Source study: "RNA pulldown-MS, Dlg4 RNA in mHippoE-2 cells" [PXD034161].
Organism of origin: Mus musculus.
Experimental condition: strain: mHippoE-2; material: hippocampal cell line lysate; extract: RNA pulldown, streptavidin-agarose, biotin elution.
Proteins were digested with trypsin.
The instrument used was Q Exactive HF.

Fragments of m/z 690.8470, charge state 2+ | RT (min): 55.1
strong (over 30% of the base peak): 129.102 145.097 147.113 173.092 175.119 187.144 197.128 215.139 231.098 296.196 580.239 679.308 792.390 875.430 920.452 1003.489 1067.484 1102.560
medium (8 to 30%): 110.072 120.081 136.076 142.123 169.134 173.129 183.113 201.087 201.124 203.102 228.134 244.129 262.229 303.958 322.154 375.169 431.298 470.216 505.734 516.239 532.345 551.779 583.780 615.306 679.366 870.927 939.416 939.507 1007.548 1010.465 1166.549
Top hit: LTVGAM[+15.9949]IVEEM[+15.9949]R (confidence 0.99)
Mods: oxidation on M6 and oxidation on M11; Molecular formula: C57H101N15O20S2; Monoisotopic mass: 1379.6789 Da; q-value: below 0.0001; Protein match: DNA polymerase eta (Polh, Q9JJN0); Location: 189-200
Marked peaks: 173.129 -> int(TV-28); 175.119 -> y1; 183.113 -> int(TV-18); 187.144 -> a2; 197.128 -> b2-18; 201.124 -> int(TV); 215.139 -> b2; 228.134 -> int(VGA); 296.196 -> b3-18; 322.154 -> y2; 375.169 -> int(VGAM[+15.9949]); 470.216 -> y7(2+); 505.734 -> y8(2+); 516.239 -> y4-64; 551.779 -> y10-64(2+); 580.239 -> y4; 583.780 -> y10(2+); 615.306 -> y5-64; 679.308 -> y5; 792.390 -> y6; 875.430 -> y7-64; 1003.489 -> y9-64; 1010.465 -> y8; 1067.484 -> y9; 1102.560 -> y10-64; 1166.549 -> y10